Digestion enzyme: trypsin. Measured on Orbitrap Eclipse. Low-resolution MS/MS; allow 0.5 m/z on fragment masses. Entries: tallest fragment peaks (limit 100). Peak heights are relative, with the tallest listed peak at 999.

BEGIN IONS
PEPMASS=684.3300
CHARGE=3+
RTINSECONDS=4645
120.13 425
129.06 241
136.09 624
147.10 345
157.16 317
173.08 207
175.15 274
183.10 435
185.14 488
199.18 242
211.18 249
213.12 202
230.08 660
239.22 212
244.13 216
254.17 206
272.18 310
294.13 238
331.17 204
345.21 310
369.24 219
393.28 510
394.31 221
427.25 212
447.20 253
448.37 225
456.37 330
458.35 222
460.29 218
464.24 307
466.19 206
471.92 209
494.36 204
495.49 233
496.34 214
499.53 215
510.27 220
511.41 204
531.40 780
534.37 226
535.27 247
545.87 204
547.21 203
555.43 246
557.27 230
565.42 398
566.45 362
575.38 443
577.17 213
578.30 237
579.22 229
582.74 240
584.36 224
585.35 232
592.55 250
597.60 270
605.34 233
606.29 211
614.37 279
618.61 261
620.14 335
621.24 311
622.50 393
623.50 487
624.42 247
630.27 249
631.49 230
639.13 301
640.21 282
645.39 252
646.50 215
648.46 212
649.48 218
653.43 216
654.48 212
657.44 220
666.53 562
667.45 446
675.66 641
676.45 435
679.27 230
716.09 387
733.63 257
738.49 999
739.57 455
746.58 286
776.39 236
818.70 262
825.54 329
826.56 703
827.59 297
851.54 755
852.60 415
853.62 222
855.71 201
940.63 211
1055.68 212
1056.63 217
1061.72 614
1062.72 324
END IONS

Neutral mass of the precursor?
2049.968 Da [(m/z − 1.00728) × 3].

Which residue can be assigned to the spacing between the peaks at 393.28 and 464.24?
The interval measures 70.96 and matches alanine (A), residue mass 71.04.

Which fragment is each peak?
738.49 (y6); 531.40 (y9(2+)); 851.54 (y7); 136.09 (imm(Y)); 1061.72 (y9); 393.28 (b3); 623.50 (y11(2+)); 739.57 (y6+i); 575.38 (y5); 852.60 (y7+i); 622.50 (b6); 1062.72 (y9+i); 345.21 (y3); 464.24 (b4); 175.15 (y1); 605.34 (b6-17); 657.44 (b13(2+)); 460.29 (y4)

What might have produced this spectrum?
{"DNYAASPSPSPILYDDLGR": "99%"}

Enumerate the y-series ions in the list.
y1, y3, y4, y5, y6, y7, y9 and y11.